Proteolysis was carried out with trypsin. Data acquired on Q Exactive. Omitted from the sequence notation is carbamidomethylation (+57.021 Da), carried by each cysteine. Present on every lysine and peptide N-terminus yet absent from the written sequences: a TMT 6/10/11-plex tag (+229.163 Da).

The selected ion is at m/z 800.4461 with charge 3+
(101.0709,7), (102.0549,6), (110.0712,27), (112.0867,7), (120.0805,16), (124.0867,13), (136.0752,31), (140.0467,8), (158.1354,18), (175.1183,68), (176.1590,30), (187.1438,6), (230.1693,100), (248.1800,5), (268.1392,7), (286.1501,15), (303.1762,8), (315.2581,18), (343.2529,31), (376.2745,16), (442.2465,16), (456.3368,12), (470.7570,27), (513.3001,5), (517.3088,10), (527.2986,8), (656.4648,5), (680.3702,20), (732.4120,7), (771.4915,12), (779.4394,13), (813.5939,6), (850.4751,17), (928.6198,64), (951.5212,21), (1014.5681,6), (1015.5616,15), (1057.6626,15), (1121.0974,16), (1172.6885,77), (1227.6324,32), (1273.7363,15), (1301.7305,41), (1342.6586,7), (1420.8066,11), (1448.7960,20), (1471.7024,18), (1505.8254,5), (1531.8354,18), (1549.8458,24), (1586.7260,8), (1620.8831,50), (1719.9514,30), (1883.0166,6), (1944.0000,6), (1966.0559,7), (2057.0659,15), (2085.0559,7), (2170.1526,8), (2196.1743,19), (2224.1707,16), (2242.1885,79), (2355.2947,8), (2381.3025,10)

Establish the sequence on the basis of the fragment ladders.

Neutral mass 2398.316 Da (precursor m/z 800.4461, 3+).

y ladder as read from the C-terminus, with water plus a proton (19.018) as the base:
y1 175.1183: +156.1005 = R
y2 303.1762: +128.0579 = Q
y4 517.3088: +214.1326 = possibly L/I + T
y5 680.3702: +163.0614 = Y
y6 779.4394: +99.0692 = V
y7 850.4751: +71.0357 = A
y8 951.5212: +101.0461 = T
y10 1227.6324: +276.1112 = possibly E + F
y11 1342.6586: +115.0262 = D
y12 1471.7024: +129.0438 = E
y13 1586.7260: +115.0236 = D
y14 1944.0000: +357.2740 = K(+229.16)
y15 2057.0659: +113.0659 = L/I
MH+ minus the last y ion: 342.26 = L/I with the terminal +229.16

Beginning at a proton (1.007), read the b ions from the N-terminus:
b1 343.2529: +342.2456 = L/I with the terminal +229.16
b2 456.3368: +113.0839 = L/I
b3 813.5939: +357.2571 = K(+229.16)
b4 928.6198: +115.0259 = D
b5 1057.6626: +129.0428 = E
b6 1172.6885: +115.0259 = D
b7 1301.7305: +129.0420 = E
b8 1448.7960: +147.0655 = F
b9 1549.8458: +101.0498 = T
b10 1620.8831: +71.0373 = A
b11 1719.9514: +99.0683 = V
b12 1883.0166: +163.0652 = Y

From these steps alone: LLKDEDEFTAVY{214.1326}QR. L stands for leucine or isoleucine, which have the same mass.

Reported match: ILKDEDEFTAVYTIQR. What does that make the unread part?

Gap 214.1326 -> TI (214.132)
Its calculated mass is 2398.315 Da, and the precursor gives 2398.316.

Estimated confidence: firm, 99%
Labelled peaks: 230.1693 = cleaved tag | 1172.6885 = b6 | 175.1183 = y1 | 928.6198 = b4 | 1620.8831 = b10 | 1301.7305 = b7 | 1227.6324 = y10 | 136.0752 = immonium Y | 343.2529 = b1 | 1719.9514 = b11 | 1549.8458 = b9 | 951.5212 = y8 | 1448.7960 = b8 | 680.3702 = y5 | 1471.7024 = y12 | 315.2581 = a1 | 1531.8354 = b9-H2O | 850.4751 = y7 | 120.0805 = immonium F | 1273.7363 = a7 | 1057.6626 = b5 | 286.1501 = y2-NH3 | 2057.0659 = y15 | 779.4394 = y6 | 456.3368 = b2 | 1420.8066 = a8 | 517.3088 = y4 | 303.1762 = y2 | 1586.7260 = y13 | 1966.0559 = b13-H2O | 101.0709 = immonium Q | 1342.6586 = y11 | 112.0867 = immonium R-NH3 | 1883.0166 = b12 | 813.5939 = b3 | 102.0549 = immonium E | 1944.0000 = y14